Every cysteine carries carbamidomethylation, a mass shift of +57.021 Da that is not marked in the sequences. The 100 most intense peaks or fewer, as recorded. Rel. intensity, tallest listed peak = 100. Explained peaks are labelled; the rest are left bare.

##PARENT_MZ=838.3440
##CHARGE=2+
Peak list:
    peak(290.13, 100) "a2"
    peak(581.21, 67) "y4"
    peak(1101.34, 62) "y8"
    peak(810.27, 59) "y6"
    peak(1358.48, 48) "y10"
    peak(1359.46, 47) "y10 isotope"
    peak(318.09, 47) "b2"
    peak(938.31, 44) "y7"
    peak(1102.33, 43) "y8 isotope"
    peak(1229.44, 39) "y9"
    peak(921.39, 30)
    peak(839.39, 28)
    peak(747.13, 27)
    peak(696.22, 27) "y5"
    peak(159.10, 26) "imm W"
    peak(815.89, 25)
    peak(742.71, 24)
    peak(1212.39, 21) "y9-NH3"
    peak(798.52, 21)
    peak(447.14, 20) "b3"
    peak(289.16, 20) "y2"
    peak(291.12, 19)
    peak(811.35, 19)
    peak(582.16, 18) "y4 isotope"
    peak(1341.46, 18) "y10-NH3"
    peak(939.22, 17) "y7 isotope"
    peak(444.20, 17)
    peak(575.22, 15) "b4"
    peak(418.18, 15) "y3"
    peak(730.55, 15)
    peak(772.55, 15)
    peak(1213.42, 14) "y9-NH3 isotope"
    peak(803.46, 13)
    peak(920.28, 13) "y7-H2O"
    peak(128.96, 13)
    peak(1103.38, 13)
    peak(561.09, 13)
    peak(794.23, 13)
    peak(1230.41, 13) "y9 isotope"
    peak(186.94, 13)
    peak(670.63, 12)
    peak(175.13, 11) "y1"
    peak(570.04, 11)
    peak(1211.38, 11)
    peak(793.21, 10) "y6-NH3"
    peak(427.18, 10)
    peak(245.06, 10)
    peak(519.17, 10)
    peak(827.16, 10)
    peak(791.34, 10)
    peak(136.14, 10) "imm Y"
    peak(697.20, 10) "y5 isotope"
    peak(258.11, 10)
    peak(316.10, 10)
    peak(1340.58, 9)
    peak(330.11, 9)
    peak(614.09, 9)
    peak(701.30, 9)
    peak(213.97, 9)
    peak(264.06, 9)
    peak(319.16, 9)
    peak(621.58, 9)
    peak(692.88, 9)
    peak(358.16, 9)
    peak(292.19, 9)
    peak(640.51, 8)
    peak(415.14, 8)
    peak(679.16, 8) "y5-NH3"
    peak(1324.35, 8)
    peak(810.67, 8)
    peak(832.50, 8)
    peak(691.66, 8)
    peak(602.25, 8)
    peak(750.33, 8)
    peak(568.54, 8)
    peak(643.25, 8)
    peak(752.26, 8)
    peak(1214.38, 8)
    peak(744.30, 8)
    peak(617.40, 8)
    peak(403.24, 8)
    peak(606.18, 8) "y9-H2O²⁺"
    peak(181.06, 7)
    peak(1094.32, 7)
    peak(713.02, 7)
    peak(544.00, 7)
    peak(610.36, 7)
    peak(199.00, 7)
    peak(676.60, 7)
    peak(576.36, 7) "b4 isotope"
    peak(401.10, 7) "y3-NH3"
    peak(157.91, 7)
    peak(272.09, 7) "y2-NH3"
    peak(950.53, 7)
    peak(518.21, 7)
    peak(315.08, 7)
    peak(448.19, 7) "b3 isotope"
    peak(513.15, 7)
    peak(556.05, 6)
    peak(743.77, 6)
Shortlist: {"MWEQYQNDYENR": "99%"}
Molecular formula: C72H98N20O25S; Theoretical neutral mass: 1674.6733 Da; Mass error: +0.1 ppm; Intensity explained: 54%; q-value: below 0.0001; Taxon: Trichodesmium erythraeum; Neutral mass: 1674.673 Da; Stretches of unproven order: M1-W2

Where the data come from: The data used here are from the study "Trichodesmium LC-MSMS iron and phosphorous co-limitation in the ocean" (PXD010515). The biological material was derived from Trichodesmium erythraeum IMS101. Sample conditions: strain: IMS101. enzyme=trypsin. Analysis was carried out on Orbitrap Fusion. Expect fragment mass errors of up to 0.5 m/z.